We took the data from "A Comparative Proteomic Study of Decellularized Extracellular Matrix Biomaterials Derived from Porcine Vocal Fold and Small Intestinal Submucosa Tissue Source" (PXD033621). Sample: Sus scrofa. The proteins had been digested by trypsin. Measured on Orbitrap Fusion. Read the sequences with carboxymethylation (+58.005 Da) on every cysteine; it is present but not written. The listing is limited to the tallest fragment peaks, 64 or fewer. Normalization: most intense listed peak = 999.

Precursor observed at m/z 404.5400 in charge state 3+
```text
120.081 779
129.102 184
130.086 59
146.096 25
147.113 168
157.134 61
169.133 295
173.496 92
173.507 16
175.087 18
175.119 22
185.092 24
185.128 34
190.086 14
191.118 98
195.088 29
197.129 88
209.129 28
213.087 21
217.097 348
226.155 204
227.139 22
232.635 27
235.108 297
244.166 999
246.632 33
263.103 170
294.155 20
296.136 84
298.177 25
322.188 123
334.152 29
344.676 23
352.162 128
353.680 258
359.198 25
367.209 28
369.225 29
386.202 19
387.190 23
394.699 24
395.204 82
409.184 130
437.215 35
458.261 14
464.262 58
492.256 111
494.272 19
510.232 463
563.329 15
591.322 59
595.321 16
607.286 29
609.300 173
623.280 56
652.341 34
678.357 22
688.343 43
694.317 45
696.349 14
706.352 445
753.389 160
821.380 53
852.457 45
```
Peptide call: FDPVTGHVDPK [99%]
Elemental formula: C55H82N14O17 | Share of listed intensity explained: 53% | Precursor neutral mass: 1210.598 Da | Order not fixed by the main ion series: F1-D2, V8-D9
Ions assigned: imm F (120.081); y1-H2O (129.102); y1-NH3 (130.086); y1 (147.113); y2-H2O (226.155); y2-NH3 (227.139); a2 (235.108); y2 (244.166); b2 (263.103); internal GHV (294.155); internal TGH (296.136); internal PVT (298.177); internal HVD (352.162); internal VTGH (395.204); internal GHVD (409.184); y4 (458.261); internal PVTGH (492.256); internal PVTGHV (591.322); y5 (595.321); y6 (652.341); y7 (753.389); y8 (852.457)